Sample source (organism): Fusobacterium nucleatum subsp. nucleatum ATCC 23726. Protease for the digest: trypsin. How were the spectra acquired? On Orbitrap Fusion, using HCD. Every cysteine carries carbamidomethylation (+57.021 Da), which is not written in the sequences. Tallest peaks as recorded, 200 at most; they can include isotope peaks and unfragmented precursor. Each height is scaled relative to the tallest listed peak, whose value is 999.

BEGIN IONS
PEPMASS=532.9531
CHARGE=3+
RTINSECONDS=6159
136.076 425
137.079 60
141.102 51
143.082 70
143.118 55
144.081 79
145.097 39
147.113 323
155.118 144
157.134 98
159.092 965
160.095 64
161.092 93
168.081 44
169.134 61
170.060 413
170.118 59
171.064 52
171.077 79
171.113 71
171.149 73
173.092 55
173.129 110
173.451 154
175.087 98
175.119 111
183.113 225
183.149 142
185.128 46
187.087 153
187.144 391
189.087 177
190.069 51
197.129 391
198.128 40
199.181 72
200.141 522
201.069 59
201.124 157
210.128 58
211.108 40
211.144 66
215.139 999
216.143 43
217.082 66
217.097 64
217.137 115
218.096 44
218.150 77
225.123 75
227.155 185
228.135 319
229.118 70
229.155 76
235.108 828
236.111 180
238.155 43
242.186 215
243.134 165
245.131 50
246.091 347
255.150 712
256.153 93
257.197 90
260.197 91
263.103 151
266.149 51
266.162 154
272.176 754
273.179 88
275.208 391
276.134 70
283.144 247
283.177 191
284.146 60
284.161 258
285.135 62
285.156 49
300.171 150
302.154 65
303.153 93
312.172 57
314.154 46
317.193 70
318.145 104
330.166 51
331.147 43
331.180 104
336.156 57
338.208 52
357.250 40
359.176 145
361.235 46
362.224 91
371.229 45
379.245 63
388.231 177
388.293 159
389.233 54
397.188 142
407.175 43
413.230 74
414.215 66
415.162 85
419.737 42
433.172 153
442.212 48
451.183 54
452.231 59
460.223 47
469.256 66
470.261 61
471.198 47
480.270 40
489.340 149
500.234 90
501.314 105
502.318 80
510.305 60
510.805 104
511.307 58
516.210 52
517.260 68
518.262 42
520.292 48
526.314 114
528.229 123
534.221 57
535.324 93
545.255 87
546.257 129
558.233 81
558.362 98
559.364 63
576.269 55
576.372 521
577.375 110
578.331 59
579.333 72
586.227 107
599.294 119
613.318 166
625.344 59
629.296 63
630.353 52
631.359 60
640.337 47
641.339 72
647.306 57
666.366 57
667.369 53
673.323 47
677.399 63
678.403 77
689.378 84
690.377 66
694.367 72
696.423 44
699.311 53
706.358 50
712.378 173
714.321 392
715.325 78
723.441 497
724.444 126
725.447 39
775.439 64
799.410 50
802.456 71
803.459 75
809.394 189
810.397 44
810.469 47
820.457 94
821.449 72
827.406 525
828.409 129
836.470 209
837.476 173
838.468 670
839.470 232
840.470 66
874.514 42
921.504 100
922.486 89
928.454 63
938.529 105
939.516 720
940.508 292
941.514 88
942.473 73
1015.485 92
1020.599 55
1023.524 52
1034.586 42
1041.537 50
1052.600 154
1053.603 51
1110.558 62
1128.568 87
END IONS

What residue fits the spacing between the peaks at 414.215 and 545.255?
Gap 131.040: methionine (M), residue mass 131.040.

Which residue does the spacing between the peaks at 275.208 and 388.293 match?
The two peaks differ by 113.085; this matches leucine or isoleucine (L/I), residue mass 113.084.

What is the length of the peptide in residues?
14 amino acid residues.

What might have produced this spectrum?
WLGGMLTN(deam)FSTIKK
Match confidence: very high
Competing matches: -

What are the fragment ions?
imm. W = 159.092 | a2 = 272.176 | y8 = 939.516 | y7 = 838.468 | y5 = 576.372 | y6 = 723.441 | y2 = 275.208 | int. GGM = 246.091 | y1 = 147.113 | int. LGG = 228.135 | y7 isotope = 839.470 | y3 = 388.293 | y9 = 1052.600 | b2 = 300.171 | y4 = 489.340 | int. LGGM = 359.176 | y6 isotope = 724.444 | y5 isotope = 577.375 | int. FST-H2O = 318.145 | y8-H2O = 921.504 | y5-H2O = 558.362 | y7-H2O = 820.457 | y6++ = 362.224 | y2-H2O = 257.197 | y8-NH3 = 922.486 | a2 isotope = 273.179 | b5 = 545.255 | y7-NH3 = 821.449 | a5 = 517.260 | b4 = 414.215 | y7 2nd isotope = 840.470 | int. GML = 302.154 | imm. W isotope = 160.095 | y5-H2O isotope = 559.364 | int. FST = 336.156 | int. TN(deam)FS = 451.183 | y9 isotope = 1053.603 | int. LTN(deam) = 330.166 | y7++ = 419.737 | a5 isotope = 518.262 | y9-H2O = 1034.586 | y6 2nd isotope = 725.447

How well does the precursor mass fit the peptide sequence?
theoretical_mz=532.9533; error=-0.4 ppm.